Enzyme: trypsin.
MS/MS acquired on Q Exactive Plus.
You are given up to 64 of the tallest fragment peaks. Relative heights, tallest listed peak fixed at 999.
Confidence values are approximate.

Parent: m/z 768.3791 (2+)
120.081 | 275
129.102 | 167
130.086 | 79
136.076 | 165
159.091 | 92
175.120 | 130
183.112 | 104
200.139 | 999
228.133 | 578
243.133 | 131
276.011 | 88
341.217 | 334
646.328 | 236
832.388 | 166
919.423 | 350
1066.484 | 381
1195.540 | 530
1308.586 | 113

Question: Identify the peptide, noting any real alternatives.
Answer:
  NLIEFSGEANQWK (99%)

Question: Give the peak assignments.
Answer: imm(F) (120.081); y1-H2O+ (129.102); y1-NH3+ (130.086); imm(W) (159.091); a2+ (200.139); b2+ (228.133); int(IE) (243.133); b3+ (341.217); y5+ (646.328); y7+ (832.388); y8+ (919.423); y9+ (1066.484); y10+ (1195.540)

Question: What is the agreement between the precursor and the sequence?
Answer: Calc. m/z 768.3781, error +1.3 ppm.